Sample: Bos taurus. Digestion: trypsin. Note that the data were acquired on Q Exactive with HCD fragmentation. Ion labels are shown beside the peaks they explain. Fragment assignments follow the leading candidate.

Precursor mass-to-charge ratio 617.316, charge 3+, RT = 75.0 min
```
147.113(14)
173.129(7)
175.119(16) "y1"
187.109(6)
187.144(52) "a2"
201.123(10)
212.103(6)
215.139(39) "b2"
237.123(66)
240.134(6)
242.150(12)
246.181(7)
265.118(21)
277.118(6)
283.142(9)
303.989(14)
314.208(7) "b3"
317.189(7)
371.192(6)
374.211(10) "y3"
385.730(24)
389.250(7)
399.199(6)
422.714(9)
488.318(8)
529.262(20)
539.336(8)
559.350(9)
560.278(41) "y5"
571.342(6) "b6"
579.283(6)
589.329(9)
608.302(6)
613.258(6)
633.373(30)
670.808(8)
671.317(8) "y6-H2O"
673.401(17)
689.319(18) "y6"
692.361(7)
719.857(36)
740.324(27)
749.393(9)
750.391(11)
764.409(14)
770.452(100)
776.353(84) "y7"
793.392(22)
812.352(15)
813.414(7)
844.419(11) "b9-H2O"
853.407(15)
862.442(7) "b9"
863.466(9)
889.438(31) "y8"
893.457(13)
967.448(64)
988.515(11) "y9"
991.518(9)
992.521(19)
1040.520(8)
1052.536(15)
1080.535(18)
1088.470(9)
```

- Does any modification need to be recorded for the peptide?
  Yes, report oxidation on M9.

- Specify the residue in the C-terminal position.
  Arginine (R)

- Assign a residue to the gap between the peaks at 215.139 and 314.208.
  The separation is 99.069, consistent with valine (V) at residue mass 99.068.

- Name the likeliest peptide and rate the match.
  TLVSAVGSM(+15.99)VLSEGEAQR
Estimated confidence: 99%
Likely also present: DRDPEAQFEMPYVVR/3 at m/z 617.96, with 613.258 b5 | 633.373 y5 | 764.409 y6 | 812.352 b7 | 893.457 y7 | 1040.520 y8 | 1088.470 b9